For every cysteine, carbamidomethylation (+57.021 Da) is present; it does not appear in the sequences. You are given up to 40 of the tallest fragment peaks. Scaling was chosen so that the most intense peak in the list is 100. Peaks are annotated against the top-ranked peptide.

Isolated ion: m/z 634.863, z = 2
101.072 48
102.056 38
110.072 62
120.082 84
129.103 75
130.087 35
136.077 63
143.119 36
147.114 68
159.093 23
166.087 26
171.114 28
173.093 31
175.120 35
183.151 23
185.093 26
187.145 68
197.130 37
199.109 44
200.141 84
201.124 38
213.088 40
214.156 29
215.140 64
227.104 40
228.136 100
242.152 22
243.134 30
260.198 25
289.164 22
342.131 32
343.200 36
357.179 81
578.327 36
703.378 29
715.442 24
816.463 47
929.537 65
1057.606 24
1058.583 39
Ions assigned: {"147.11": "y1", "260.20": "y2", "715.44": "y6", "929.54": "y8", "1058.58": "y9", "578.33": "y10^2", "129.10": "y1-H2O", "130.09": "y1-NH3", "183.15": "a2", "102.06": "imm. E"}
Rank 1: LPEDVVLNELK (secure)
Formula: C57H97N13O19 | Calculated monoisotopic mass: 1267.7024 Da | Explained intensity: 24% | Backbone bonds with an ion: 6 of 10 | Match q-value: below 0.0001 | Protein match: Phenylalanine--tRNA ligase alpha subunit (FRS2, A0A1D8PCT4) | Neutral mass: 1267.711 Da

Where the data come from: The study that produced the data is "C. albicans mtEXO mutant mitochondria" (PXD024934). This sample is of Candida albicans origin. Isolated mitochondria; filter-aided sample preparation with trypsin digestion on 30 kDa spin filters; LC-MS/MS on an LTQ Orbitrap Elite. Sample details: material: isolated mitochondria; extract: FASP trypsin digest. Digested with trypsin. Spectra from LTQ Orbitrap Elite, fragmentation method HCD.